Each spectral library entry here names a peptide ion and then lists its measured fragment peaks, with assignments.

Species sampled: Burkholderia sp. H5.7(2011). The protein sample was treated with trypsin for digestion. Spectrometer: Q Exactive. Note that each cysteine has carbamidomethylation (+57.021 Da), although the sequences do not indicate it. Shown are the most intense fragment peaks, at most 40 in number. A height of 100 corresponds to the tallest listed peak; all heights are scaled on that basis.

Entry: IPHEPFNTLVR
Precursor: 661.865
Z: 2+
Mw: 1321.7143
mz: [110.071, 120.081, 136.075, 166.061, 175.119, 183.150, 186.087, 207.124, 208.272, 208.294, 211.144, 235.119, 239.114, 249.098, 267.109, 303.679, 330.193, 332.123, 348.202, 349.150, 364.160, 477.245, 538.783, 556.795, 561.786, 605.321, 652.853, 731.331, 736.362, 763.409, 846.481, 851.383, 855.404, 860.452, 909.546, 958.507, 973.535, 974.555, 975.524, 1112.586]
intensity: [21, 4, 7, 4, 8, 7, 4, 2, 5, 2, 5, 29, 10, 12, 35, 4, 4, 2, 7, 2, 11, 6, 2, 30, 4, 24, 2, 4, 2, 5, 100, 2, 2, 4, 5, 2, 2, 2, 32, 16]
ann: ["H immonium", "F immonium", null, null, "y1", "a2", null, "int. PH-CO", null, null, "b2", "int. PH", "int. HE-CO", "int. HE-H2O", "int. HE", null, "b3-H2O", null, "b3", null, "int. PHE", "b4", null, "y9(2+)", null, "y10(2+)", "precursor-H2O(2+)", null, null, null, "y7", null, null, null, null, "y8-NH3", null, null, "y8", "y9"]
Confidence in the match: 99%

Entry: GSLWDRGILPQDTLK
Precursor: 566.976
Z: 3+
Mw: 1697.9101
mz: [120.080, 129.102, 130.086, 147.112, 159.091, 175.118, 226.116, 240.134, 303.642, 303.677, 321.129, 341.141, 351.192, 361.243, 429.233, 429.729, 476.269, 555.270, 592.331, 628.350, 701.380, 714.396, 721.389, 741.396, 772.368, 777.931, 857.460, 885.450]
intensity: [9, 23, 9, 12, 10, 10, 7, 8, 7, 30, 22, 10, 32, 8, 9, 8, 11, 7, 9, 13, 100, 10, 53, 9, 10, 9, 20, 37]
ann: [null, "y1-H2O", "y1-NH3", "y1", "W immonium", null, "int. PQ", "b3-H2O", null, null, null, "int. PQD", "y6(2+)", "y3", null, null, "y4", "int. PQDTL", null, "y11(2+)", "y6", null, "y12(2+)", null, "b7", "y13(2+)", "a8", "b8"]
Confidence in the match: 99%

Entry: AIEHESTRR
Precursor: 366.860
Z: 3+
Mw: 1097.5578
mz: [84.045, 84.081, 86.097, 102.056, 110.072, 112.087, 129.103, 136.076, 157.134, 166.061, 175.119, 185.129, 209.104, 209.338, 209.361, 249.098, 260.155, 262.474, 267.109, 299.484, 314.618, 317.193, 324.675, 335.213, 343.182, 350.611, 384.693, 393.204, 440.209, 448.721, 457.726, 502.276, 514.269, 519.298, 525.311, 588.313, 631.318, 648.341, 740.329, 758.340]
intensity: [9, 7, 85, 11, 17, 8, 4, 5, 79, 3, 29, 12, 3, 4, 9, 15, 4, 3, 10, 12, 3, 9, 9, 9, 4, 4, 9, 47, 13, 37, 100, 3, 20, 3, 10, 3, 9, 4, 4, 4]
ann: ["E-H2O immonium", null, "L/I immonium", "E immonium", "H immonium", "R-NH3 immonium", null, null, "a2", null, "y1", "b2", null, null, null, "int. EH-H2O", "y4(2+)", "y6(3+)", "int. EH", null, null, null, "y5(2+)", null, "y8(3+)", null, "y6-NH3(2+)", "y6(2+)", null, "y7-H2O(2+)", "y7(2+)", "y4-NH3", "y8(2+)", "y4", null, null, "y5-NH3", "y5", null, null]
Confidence in the match: 99%

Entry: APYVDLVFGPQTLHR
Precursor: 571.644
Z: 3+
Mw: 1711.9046
mz: [120.081, 129.102, 133.061, 136.076, 141.103, 169.097, 175.119, 201.124, 207.731, 229.118, 233.129, 235.144, 244.093, 261.123, 328.186, 357.178, 360.194, 376.215, 378.164, 404.725, 425.263, 426.250, 475.215, 478.261, 526.310, 588.305, 637.341, 654.371, 659.340, 670.425, 671.432, 751.422, 758.404, 784.516, 785.517, 808.444, 897.606, 898.602, 955.512, 1054.568]
intensity: [100, 15, 19, 48, 38, 31, 43, 18, 18, 19, 23, 16, 64, 26, 26, 18, 16, 45, 18, 34, 16, 18, 25, 22, 41, 20, 15, 20, 21, 18, 38, 51, 16, 33, 38, 79, 15, 30, 86, 14]
ann: ["F immonium", null, null, "Y immonium", "a2", "b2", "y1", "int. DL-CO", null, "int. DL", "int. PY-CO", null, null, "int. PY", "int. VDL", null, "int. PYV", "y6(2+)", "int. YVD", "y7(2+)", "y3", null, null, "y8(2+)", "y4", "int. PYVDL", "y5-NH3", "y5", "b6", null, null, "y6", "b7", null, null, "y7", null, null, "y8", null]
Confidence in the match: 99%